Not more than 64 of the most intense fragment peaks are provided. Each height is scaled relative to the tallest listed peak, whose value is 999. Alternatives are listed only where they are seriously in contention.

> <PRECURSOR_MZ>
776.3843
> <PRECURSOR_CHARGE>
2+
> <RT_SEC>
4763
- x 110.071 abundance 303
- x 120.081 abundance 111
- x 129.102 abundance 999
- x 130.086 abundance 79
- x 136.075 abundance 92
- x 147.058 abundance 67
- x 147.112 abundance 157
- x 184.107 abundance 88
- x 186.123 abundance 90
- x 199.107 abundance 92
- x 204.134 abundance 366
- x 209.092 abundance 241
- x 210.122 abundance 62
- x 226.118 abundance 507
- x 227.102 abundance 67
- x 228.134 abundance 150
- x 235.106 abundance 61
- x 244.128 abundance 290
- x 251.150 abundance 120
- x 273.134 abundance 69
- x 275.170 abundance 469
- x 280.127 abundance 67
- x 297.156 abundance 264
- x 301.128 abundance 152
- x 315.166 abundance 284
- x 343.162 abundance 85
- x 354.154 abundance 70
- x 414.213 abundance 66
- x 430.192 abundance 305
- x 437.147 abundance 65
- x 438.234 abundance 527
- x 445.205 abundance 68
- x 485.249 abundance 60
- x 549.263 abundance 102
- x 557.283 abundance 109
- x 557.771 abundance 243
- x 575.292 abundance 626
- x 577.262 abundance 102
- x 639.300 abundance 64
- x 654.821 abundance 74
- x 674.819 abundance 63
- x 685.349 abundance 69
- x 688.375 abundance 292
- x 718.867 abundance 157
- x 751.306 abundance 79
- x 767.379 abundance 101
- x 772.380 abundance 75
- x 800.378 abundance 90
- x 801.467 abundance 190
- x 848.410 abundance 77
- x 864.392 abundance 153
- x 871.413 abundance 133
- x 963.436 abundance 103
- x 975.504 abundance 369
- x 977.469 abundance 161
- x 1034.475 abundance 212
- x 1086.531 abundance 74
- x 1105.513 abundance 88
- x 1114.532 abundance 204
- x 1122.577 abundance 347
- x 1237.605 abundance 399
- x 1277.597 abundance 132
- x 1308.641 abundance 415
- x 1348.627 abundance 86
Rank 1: DKADFC(+71.04)IIHYAGK, probability 90%
Mods: propionamide on C6 | Molecular formula: C70H106N18O20S | Error: -0.7 ppm | Intensity explained: 84% | Backbone bonds with an ion: 12 of 12 | Residues whose order the peaks leave open: none
Assignments: 110.071 immonium H, 120.081 immonium F, 129.102 y1-H2O, 130.086 y1-NH3, 136.075 immonium Y, 147.112 y1, 186.123 y2-H2O, 204.134 y2, 226.118 b2-H2O, 227.102 b2-NH3, 235.106 YA internal, 244.128 b2, 251.150 IH internal, 273.134 HY-CO internal, 275.170 y3, 297.156 b3-H2O, 301.128 HY internal, 315.166 b3, 414.213 IHY internal, 430.192 b4, 437.147 DFC(+71.04) internal, 438.234 y4, 485.249 IHYA internal, 549.263 b9-NH3²⁺, 557.771 b9²⁺, 575.292 y5, 577.262 b5, 639.300 b10²⁺, 654.821 y11²⁺, 674.819 b11²⁺, 688.375 y6, 718.867 y12²⁺, 751.306 b6, 767.379 precursor-H2O²⁺, 801.467 y7, 864.392 b7, 975.504 y8, 977.469 b8, 1086.531 a9, 1114.532 b9, 1122.577 y9, 1237.605 y10, 1277.597 b10, 1308.641 y11, 1348.627 b11

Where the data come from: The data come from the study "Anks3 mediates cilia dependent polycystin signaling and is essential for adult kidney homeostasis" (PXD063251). Source species: Mus musculus. The sample: strain: Pkd1 flox/flox; Pax8rtTA; TetOCre; material: primary kidney cell culture; extract: anti-Anks3 immunoprecipitate, 75 kDa gel band. The peptides come from proteins digested with trypsin. The experiment used Q Exactive Plus as its mass spectrometer.